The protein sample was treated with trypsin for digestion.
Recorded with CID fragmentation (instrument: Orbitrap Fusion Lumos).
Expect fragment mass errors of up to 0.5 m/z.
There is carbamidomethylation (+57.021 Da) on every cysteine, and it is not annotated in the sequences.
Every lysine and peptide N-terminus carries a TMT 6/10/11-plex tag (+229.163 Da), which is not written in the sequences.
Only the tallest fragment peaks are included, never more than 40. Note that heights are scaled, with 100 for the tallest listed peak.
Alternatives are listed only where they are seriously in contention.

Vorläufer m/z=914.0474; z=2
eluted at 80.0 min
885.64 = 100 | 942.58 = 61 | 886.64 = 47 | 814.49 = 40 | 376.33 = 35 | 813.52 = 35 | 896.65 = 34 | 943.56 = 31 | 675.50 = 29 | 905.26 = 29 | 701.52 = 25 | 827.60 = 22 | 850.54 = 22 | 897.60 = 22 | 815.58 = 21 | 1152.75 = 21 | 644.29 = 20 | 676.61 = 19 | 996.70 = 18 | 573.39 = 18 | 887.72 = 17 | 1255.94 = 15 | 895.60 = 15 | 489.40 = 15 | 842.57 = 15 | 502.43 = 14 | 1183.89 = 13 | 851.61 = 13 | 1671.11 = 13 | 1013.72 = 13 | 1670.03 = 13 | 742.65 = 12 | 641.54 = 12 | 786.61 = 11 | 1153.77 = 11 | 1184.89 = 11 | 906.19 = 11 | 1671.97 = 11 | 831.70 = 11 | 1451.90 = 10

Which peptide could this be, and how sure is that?
GSQAAGLQPIWLK
Match probability: 99%

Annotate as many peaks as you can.
y5 at 885.64, b8 at 942.58, y5 isotope at 886.64, b7 at 814.49, y1 at 376.33, b8 isotope at 943.56, y3 at 675.50, p-H2O²⁺ at 905.26, b6 at 701.52, b7 isotope at 815.58, b10 at 1152.75, b5 at 644.29, y6-NH3 at 996.70, b4 at 573.39, y2 at 489.40, b3 at 502.43, y8 at 1183.89, y6 at 1013.72, b10 isotope at 1153.77, y8 isotope at 1184.89, b12 at 1451.90

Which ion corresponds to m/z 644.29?
m/z 644.29, ion b5, the first 5 residues (GSQAA), charge 1+.